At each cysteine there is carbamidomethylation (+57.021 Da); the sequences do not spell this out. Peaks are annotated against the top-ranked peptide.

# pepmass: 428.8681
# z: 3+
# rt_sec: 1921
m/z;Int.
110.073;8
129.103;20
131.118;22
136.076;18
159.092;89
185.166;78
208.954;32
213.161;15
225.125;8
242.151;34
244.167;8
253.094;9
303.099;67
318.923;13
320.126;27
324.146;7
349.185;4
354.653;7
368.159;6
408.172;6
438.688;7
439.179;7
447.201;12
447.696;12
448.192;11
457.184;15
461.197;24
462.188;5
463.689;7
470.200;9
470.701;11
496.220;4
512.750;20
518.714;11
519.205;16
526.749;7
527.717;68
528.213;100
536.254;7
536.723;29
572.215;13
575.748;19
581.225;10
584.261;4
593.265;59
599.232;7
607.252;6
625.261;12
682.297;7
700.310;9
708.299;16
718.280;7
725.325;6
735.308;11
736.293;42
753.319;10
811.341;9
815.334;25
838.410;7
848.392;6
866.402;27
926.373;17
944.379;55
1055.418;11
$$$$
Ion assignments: 320.126 y2 +WD, 457.184 y3 +H, 572.215 y4 +D, 700.310 y5 +K, 815.334 y6 +D, 408.172 y6^2, 944.379 y7 +E, 536.723 y8^2 +Q, 593.265 y9^2 +L, 213.161 b2 +VL, 439.179 y3-H2O, 682.297 y5-H2O, 926.373 y7-H2O, 463.689 y7-H2O^2, 1055.418 y8-NH3, 527.717 y8-H2O^2, 528.213 y8-NH3^2, 584.261 y9-H2O^2, 185.166 a2, 242.151 internal-LQ, 253.094 internal-DH, 324.146 internal-HW, 496.220 internal-DKDH, 110.073 immonium H, 159.092 immonium W
Best match: VLQEDKDHWD
Confidence: near certain
Next best: -
Error: +3.3 ppm
Matched intensity: 56%
Taxon: Homo sapiens
Stretches of unproven order: W9-D10

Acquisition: organism=Homo sapiens. The fragmentation method was HCD.